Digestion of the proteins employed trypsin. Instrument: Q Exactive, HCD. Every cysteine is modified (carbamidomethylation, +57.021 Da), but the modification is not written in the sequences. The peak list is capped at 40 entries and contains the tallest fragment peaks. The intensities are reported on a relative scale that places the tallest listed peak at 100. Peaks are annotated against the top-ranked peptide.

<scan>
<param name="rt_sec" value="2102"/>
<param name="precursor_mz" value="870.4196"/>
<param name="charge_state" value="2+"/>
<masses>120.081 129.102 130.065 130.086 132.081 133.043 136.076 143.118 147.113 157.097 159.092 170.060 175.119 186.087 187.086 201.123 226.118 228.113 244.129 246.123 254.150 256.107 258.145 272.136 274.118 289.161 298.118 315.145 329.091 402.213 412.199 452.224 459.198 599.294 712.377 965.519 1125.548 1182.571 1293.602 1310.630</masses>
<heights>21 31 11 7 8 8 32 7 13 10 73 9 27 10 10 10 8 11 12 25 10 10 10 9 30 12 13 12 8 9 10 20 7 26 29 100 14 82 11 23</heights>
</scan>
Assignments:
175.119  y1
289.161  y2
452.224  y3
599.294  y4
712.377  y5
965.519  y8
1125.548  y9
1182.571  y10
1310.630  y11
157.097  b2
244.129  b3
272.136  y2-NH3
1293.602  y11-NH3
226.118  b3-H2O
412.199  b4-H2O
129.102  a2
186.087  internal QG
246.123  internal SW-CO
254.150  internal PGV
256.107  internal SW-H2O
274.118  internal SW
315.145  internal WQ
459.198  internal SWQG
120.081  Imm-F
133.043  Imm-C(cam)
136.076  Imm-Y
159.092  Imm-W
Candidate sequences: {"GVSWQGCPGVLFYNR": "99%"}
Modifications: only the fixed ones
Chemical formula: C79H114N22O21S
Theoretical neutral mass: 1738.8250 Da
Precursor error: -0.2 ppm
Explained intensity: 84%
Bond coverage: 11 of 14